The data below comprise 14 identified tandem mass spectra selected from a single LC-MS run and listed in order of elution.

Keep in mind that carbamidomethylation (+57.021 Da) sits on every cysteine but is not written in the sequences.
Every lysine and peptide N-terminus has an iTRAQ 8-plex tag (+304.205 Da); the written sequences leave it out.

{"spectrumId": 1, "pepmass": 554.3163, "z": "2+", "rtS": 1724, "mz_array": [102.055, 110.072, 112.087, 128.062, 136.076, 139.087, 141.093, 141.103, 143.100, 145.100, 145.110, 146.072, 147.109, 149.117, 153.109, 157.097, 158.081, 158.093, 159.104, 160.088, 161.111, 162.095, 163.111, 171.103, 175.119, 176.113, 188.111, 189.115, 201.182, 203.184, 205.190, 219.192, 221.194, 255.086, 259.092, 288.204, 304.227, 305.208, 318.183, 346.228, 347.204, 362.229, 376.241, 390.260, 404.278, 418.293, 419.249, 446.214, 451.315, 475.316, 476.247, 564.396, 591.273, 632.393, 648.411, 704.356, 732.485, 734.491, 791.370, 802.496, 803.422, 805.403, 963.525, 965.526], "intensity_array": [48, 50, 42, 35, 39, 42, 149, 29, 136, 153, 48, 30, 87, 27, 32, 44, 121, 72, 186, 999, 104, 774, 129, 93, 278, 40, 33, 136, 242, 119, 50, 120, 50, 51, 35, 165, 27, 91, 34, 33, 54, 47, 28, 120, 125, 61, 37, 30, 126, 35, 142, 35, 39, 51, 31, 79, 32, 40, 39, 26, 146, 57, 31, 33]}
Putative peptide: VLDETAR
Assignment confidence: 90%
Modifications: only the fixed ones; Elemental formula: C40[13C]7H82N13[15N]O16; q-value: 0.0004; Taxon: Homo sapiens
Ions assigned:
102.055,imm. E
112.087,imm. R-17
158.093,y1-17
175.119,y1
347.204,y3
404.278,b1
476.247,y4
591.273,y5
632.393,b3
704.356,y6

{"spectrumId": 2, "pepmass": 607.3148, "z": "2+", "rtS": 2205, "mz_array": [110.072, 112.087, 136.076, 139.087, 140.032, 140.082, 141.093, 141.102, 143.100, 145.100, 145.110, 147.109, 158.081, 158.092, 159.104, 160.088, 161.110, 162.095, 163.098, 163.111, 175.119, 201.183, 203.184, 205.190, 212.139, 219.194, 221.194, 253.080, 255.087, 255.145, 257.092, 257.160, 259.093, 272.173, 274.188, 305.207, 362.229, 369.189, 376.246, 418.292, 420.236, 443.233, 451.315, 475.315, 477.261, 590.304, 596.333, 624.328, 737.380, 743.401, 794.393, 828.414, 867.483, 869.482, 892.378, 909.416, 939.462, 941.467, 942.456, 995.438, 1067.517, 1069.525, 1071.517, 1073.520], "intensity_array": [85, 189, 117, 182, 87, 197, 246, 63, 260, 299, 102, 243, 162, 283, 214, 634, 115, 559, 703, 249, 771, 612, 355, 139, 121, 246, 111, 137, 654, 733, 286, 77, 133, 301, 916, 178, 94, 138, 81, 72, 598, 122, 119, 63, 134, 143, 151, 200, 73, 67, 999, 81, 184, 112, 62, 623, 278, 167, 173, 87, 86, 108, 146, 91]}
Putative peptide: DGFFGNPR
Assignment confidence: 99%
Modifications: only the fixed ones; Elemental formula: C48[13C]7H80N15[15N]O15; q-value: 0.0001
Ions assigned:
112.087,imm. R-17
158.092,y1-17
175.119,y1
255.145,y2-17
272.173,y2
369.189,y6^2
420.236,b1
443.233,y4
477.261,b2
590.304,y5
596.333,a3
624.328,b3
737.380,y6
794.393,y7
828.414,b5
942.456,b6

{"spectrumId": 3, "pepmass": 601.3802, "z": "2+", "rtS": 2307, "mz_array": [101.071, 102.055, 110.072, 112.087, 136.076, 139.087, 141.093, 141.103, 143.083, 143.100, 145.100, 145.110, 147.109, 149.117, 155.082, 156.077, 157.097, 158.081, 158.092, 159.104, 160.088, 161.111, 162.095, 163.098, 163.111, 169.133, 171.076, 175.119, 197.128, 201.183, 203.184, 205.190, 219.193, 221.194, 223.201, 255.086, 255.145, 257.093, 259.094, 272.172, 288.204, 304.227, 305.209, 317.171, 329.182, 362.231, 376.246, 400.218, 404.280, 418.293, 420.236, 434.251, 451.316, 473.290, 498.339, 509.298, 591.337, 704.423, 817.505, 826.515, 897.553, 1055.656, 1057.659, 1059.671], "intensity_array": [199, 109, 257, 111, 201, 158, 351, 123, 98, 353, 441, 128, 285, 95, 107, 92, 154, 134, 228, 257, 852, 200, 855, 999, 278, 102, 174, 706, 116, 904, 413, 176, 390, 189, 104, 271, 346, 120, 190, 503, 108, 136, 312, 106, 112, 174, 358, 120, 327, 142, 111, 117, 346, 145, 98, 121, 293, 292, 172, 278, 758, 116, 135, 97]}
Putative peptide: ASQIIIPR
Assignment confidence: 99%
Modifications: only the fixed ones; Elemental formula: C47[13C]7H96N15[15N]O14; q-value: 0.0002; Taxon: Homo sapiens
Ions assigned:
101.071,imm. Q
112.087,imm. R-17
158.092,y1-17
175.119,y1
255.145,y2-17
272.172,y2
376.246,b1
498.339,y4
591.337,b3
704.423,b4
817.505,b5
826.515,y7

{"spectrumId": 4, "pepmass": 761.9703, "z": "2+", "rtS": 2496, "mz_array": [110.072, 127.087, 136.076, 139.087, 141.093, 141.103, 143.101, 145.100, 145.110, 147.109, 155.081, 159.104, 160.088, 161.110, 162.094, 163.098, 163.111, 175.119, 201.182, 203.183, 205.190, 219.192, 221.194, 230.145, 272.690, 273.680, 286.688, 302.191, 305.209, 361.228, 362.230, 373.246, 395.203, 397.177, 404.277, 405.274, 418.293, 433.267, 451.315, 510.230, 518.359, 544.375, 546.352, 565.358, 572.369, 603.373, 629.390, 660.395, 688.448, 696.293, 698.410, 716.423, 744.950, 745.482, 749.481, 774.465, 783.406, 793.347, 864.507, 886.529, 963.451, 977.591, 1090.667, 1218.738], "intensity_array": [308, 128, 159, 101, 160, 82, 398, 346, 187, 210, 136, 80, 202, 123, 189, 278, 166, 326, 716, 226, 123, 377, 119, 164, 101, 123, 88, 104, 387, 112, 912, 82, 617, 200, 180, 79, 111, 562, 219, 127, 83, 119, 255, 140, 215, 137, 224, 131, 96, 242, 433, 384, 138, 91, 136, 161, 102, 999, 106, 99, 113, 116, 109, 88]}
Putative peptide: QIIDAINK
Assignment confidence: 90%
Modifications: only the fixed ones; Elemental formula: C54[13C]14H119N17[15N]2O19; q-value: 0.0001; Taxon: Homo sapiens
Ions assigned:
305.209,intact tag
405.274,a1
433.267,b1
451.315,y1
518.359,a2
546.352,b2
565.358,y2
749.481,y4
774.465,b4
864.507,y5
977.591,y6
1090.667,y7

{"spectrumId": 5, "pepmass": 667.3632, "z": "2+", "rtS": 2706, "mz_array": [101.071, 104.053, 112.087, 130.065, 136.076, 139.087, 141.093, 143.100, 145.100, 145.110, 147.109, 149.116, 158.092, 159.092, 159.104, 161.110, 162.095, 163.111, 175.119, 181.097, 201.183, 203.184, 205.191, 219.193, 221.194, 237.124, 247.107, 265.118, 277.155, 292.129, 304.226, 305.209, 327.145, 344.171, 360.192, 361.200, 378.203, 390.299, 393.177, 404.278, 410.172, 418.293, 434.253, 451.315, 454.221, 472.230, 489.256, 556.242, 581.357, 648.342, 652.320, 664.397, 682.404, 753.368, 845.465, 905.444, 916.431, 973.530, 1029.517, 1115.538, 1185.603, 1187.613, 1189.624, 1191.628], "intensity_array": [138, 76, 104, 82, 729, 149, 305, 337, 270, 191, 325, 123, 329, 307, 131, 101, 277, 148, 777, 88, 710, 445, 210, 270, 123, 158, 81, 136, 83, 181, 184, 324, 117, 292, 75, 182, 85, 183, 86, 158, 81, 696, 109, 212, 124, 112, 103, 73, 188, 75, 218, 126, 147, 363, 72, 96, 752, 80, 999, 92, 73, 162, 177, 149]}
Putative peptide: IYTYQWR
Assignment confidence: 99%
Modifications: only the fixed ones; Elemental formula: C57[13C]7H92N15[15N]O15; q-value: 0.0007; Taxon: Homo sapiens
Ions assigned:
101.071,imm. Q
112.087,imm. R-17
136.076,imm. Y
158.092,y1-17
159.092,imm. W
175.119,y1
344.171,y2-17
361.200,y2
390.299,a1
393.177,internal-TYQ
418.293,b1
472.230,y3-17
489.256,y3
556.242,internal-YTYQ
581.357,b2
652.320,y4
664.397,b3-18
682.404,b3
753.368,y5
845.465,b4
916.431,y6
973.530,b5

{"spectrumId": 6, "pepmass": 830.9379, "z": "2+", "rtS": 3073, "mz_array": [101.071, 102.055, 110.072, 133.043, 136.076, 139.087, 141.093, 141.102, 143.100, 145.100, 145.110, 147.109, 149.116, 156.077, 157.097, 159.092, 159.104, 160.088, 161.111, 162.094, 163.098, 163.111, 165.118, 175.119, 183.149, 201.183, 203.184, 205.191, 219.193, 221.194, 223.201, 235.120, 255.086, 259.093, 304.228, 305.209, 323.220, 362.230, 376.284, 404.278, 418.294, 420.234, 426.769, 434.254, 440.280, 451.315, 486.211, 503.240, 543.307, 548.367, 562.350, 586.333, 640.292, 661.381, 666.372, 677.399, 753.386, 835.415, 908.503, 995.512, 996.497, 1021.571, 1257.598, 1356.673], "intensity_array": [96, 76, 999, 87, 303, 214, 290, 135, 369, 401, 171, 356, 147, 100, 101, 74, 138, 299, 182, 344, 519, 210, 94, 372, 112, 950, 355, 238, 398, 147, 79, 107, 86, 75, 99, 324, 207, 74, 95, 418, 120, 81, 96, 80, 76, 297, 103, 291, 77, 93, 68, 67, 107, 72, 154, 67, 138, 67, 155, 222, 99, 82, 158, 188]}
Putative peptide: VFDLELHPACR
Assignment confidence: 99%
Modifications: only the fixed ones; Elemental formula: C67[13C]7H117N20[15N]O20S; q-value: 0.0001; Taxon: Homo sapiens
Ions assigned:
102.055,imm. E
110.072,imm. H
133.043,imm. C(cam)
175.119,y1
376.284,a1
404.278,b1
486.211,y4-17
503.240,y4
640.292,y5
666.372,b3
753.386,y6
908.503,b5
995.512,y8
1021.571,b6
1257.598,y10

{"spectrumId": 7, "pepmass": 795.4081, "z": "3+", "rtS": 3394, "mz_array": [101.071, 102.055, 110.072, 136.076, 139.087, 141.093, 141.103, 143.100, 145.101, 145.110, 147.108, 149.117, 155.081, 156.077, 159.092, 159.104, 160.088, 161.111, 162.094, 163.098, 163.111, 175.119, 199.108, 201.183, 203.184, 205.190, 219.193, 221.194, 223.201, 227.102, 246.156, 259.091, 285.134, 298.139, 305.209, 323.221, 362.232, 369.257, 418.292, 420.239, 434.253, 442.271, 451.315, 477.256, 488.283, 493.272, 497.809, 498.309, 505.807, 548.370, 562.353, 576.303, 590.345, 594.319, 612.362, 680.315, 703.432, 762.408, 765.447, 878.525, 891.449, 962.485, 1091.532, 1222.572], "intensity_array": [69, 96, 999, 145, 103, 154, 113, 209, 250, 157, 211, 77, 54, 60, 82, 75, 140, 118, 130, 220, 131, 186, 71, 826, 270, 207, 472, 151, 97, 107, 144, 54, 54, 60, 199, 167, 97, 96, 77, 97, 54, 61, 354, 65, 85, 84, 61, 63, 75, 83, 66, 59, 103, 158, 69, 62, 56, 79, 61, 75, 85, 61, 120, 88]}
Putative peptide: GMTPAEAEMHFLENAK
Assignment confidence: 99%
Modifications: only the fixed ones; Elemental formula: C90[13C]14H166N26[15N]2O31S2; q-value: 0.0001; Taxon: Homo sapiens
Ions assigned:
102.055,imm. E
110.072,imm. H
298.139,internal-PAE
305.209,intact tag
362.232,b1
451.315,y1
493.272,b2
576.303,b3-18
594.319,b3
680.315,b10^2
762.408,b5
765.447,y4
878.525,y5
891.449,b6
962.485,b7
1091.532,b8
1222.572,b9

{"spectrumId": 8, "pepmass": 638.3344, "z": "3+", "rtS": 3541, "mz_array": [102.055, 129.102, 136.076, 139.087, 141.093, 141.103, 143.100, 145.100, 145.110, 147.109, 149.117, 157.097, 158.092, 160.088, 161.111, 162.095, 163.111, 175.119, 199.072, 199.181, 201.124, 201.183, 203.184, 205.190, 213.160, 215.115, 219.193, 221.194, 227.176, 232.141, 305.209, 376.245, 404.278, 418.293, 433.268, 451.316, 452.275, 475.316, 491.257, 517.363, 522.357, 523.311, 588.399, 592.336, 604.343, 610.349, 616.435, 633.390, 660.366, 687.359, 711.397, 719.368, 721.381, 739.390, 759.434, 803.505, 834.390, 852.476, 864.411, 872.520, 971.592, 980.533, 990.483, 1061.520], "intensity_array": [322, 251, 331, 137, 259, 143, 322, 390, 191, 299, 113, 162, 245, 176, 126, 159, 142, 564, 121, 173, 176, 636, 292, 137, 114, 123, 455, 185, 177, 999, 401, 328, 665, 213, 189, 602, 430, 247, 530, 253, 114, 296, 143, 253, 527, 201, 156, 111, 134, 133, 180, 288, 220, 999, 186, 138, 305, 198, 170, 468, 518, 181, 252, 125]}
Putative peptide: FASEIAGVDDLGTTGR
Assignment confidence: 99%
Modifications: only the fixed ones; Elemental formula: C75[13C]7H133N22[15N]O29; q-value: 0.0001; Taxon: Homo sapiens
Ions assigned:
102.055,imm. E
158.092,y1-17
175.119,y1
215.115,y2-17
232.141,y2
452.275,b1
491.257,y5
523.311,b2
592.336,b3-18
604.343,y6
610.349,b3
711.397,a4
719.368,y7
721.381,b4-18
739.390,b4
834.390,y8
852.476,b5
980.533,b7
990.483,y10
1061.520,y11
Likely also present: VIVVITDGR (2+, m/z 638.40): b2 517.363, b3 616.435, y6 660.366, y7 759.434, y8 872.520

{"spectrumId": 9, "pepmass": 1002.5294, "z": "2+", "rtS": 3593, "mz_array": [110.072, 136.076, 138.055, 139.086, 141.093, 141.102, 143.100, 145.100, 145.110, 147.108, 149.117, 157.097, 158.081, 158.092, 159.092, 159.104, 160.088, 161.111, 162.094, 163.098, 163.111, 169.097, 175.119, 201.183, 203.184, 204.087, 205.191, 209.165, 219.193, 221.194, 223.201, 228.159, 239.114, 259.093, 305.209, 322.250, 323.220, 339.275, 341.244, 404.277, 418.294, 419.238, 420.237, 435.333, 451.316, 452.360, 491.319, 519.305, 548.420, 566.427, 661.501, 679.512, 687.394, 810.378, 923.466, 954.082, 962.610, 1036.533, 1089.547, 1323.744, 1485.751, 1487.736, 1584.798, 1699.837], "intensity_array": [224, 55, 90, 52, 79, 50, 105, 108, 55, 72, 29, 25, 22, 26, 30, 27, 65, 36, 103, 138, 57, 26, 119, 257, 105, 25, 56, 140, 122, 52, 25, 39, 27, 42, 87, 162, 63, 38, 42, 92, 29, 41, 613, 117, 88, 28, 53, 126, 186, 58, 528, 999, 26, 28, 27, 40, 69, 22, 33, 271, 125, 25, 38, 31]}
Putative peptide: DVPAVEITHTFWER
Assignment confidence: 90%
Modifications: only the fixed ones; Elemental formula: C85[13C]7H138N23[15N]O26; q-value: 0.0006; Taxon: Homo sapiens
Ions assigned:
110.072,imm. H
158.092,y1-17
159.092,imm. W
175.119,y1
305.209,intact tag
420.237,b1
491.319,a2
519.305,b2
687.394,b4
1089.547,y8
1485.751,y12
1584.798,y13

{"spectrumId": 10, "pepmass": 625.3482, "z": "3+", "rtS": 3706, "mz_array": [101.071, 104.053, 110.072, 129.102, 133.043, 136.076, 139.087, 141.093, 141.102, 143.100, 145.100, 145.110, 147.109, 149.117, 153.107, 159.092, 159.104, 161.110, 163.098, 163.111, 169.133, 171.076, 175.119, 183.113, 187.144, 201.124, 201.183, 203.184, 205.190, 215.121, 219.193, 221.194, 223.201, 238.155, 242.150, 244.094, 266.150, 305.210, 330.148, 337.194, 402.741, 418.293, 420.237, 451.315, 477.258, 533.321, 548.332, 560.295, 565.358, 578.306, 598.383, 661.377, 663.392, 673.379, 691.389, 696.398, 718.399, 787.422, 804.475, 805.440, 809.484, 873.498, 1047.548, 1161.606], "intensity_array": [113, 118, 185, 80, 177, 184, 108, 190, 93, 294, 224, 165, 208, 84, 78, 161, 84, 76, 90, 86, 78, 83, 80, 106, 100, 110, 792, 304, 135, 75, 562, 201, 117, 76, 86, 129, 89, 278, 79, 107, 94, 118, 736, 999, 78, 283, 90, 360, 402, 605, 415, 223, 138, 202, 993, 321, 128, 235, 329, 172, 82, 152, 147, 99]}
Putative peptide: DGTILCTLMNK
Assignment confidence: 99%
Modifications: only the fixed ones; Elemental formula: C66[13C]14H140N20[15N]2O24S2; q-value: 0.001; Taxon: Homo sapiens
Ions assigned:
104.053,imm. M
133.043,imm. C(cam)
305.210,intact tag
420.237,b1
451.315,y1
477.258,b2
548.332,y2-17
560.295,b3-18
565.358,y2
578.306,b3
663.392,a4
673.379,b4-18
691.389,b4
696.398,y3
804.475,b5
809.484,y4
1047.548,b7-18

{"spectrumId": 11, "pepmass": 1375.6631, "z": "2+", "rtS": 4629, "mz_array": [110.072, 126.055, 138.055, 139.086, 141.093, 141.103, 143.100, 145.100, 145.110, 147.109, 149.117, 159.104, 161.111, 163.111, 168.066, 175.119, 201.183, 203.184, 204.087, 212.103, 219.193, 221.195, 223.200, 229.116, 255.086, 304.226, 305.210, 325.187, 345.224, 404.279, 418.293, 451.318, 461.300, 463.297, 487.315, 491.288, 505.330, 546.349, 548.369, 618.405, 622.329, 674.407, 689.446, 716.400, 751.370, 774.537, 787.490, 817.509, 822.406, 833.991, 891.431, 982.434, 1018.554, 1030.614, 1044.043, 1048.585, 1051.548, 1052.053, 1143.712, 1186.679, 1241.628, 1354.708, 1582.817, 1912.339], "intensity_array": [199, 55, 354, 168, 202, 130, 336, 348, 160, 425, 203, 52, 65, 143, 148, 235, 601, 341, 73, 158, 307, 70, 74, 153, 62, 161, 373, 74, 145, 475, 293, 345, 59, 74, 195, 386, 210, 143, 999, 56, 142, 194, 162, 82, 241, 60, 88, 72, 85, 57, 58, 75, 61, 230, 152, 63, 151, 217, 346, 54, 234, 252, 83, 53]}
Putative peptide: WMEACLGEDLPPTTELEEGLR
Assignment confidence: 99%
Modifications: only the fixed ones; Elemental formula: C112[13C]7H188N29[15N]O40S2; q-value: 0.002; Taxon: Homo sapiens
Ions assigned:
175.119,y1
305.210,intact tag
345.224,y3
463.297,a1
491.288,b1
622.329,b2
751.370,b3
822.406,b4
982.434,b5
1241.628,y11
1354.708,y12

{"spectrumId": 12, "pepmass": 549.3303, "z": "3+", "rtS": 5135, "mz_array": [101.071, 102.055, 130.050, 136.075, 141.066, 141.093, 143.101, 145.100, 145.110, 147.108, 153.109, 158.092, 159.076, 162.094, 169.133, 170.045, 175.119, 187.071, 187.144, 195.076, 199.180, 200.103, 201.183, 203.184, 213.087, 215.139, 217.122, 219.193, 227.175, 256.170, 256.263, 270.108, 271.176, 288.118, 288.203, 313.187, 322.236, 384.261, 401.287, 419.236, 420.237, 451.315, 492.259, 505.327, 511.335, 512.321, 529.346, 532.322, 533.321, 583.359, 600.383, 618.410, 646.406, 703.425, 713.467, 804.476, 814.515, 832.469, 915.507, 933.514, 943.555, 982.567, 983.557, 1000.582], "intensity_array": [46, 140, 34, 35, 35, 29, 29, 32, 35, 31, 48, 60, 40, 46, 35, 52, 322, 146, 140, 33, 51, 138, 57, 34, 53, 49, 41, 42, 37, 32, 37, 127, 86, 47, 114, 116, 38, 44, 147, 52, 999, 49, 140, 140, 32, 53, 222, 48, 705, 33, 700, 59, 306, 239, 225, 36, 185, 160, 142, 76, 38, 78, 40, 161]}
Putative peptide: DLLGETLAQLIR
Assignment confidence: 99%
Modifications: only the fixed ones; Elemental formula: C66[13C]7H128N19[15N]O22; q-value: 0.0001; Taxon: Homo sapiens
Ions assigned:
101.071,imm. Q
102.055,imm. E
158.092,y1-17
159.076,internal-GE-28
175.119,y1
187.071,internal-GE
187.144,internal-TL-28
199.180,internal-LL-28
200.103,internal-AQ
215.139,internal-TL
227.175,internal-LL
270.108,internal-GET-18
271.176,y2-17
288.118,internal-GET
288.203,y2
313.187,internal-LAQ
384.261,y3-17
401.287,y3
420.237,b1
505.327,a2
511.335,y4-18
512.321,y4-17
529.346,y4
533.321,b2
583.359,y5-17
600.383,y5
618.410,a3
646.406,b3
703.425,b4
713.467,y6
804.476,a5
814.515,y7
832.469,b5
915.507,b6-18
933.514,b6
943.555,y8
982.567,y9-18
983.557,y9-17
1000.582,y9

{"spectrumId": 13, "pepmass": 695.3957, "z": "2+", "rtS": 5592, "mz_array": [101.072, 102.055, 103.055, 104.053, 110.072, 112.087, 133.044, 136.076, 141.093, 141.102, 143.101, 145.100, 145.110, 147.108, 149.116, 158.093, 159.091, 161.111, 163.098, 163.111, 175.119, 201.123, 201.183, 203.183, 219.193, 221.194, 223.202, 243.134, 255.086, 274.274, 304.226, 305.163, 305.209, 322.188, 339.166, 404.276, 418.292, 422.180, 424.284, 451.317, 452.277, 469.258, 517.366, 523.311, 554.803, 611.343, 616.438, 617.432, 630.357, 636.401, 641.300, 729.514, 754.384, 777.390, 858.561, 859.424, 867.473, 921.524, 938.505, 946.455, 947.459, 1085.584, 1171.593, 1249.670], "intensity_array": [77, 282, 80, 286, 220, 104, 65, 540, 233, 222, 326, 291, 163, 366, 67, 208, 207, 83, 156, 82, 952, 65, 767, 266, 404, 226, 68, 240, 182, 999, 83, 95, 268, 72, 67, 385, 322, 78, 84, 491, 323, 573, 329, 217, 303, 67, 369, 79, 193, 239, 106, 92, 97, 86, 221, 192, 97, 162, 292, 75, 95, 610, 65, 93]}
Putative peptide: FALLGDFFR
Assignment confidence: 99%
Modifications: only the fixed ones; Elemental formula: C61[13C]7H100N15[15N]O15; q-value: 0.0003; Taxon: Homo sapiens
Ions assigned:
112.087,imm. R-17
158.093,y1-17
175.119,y1
305.163,y2-17
305.209,intact tag
322.188,y2
424.284,a1
452.277,b1
469.258,y3
523.311,b2
636.401,b3
641.300,y5
754.384,y6
867.473,y7
921.524,b6
938.505,y8

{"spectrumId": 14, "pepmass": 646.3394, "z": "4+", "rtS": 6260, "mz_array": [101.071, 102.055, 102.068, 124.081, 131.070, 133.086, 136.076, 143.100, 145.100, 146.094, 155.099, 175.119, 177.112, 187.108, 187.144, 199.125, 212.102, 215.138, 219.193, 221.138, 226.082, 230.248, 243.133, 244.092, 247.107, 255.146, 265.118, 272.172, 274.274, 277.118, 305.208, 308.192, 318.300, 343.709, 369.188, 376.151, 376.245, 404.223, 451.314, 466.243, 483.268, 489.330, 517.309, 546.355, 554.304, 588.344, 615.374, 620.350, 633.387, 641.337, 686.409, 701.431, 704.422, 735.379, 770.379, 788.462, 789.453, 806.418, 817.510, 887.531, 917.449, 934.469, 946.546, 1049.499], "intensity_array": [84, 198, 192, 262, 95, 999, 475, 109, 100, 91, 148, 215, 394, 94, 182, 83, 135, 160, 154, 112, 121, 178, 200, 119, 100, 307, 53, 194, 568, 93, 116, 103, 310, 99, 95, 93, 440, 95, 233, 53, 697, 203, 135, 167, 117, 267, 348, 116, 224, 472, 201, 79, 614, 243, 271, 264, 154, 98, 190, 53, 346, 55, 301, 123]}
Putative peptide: ALGSAIEYTIENVFESAPNPR
Assignment confidence: 99%
Modifications: only the fixed ones; Elemental formula: C108[13C]7H180N29[15N]O37; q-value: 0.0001; Taxon: Homo sapiens
Ions assigned:
102.055,imm. E
136.076,imm. Y
175.119,y1
187.144,internal-TI-28
212.102,internal-PN
215.138,internal-TI
226.082,internal-EN-18
243.133,internal-IE
244.092,internal-EN
247.107,internal-YT-18
255.146,y2-17
265.118,internal-YT
272.172,y2
277.118,internal-FE
369.188,y3-17
376.245,b1
466.243,y4-17
483.268,y4
489.330,b2
546.355,b3
554.304,y5
615.374,b4-18
633.387,b4
641.337,y6
686.409,b5-18
704.422,b5
770.379,y7
817.510,b6
917.449,y8
946.546,b7

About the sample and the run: The biological source of the sample is Homo sapiens. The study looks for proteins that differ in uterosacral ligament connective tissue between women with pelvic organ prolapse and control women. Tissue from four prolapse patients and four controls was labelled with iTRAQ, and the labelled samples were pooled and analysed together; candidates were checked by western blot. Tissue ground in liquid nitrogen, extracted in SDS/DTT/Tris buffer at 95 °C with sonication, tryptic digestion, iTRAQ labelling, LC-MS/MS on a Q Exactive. Sample details: material: uterosacral ligament connective tissue. Cleavage enzyme: trypsin. What were the spectra measured on? Q Exactive.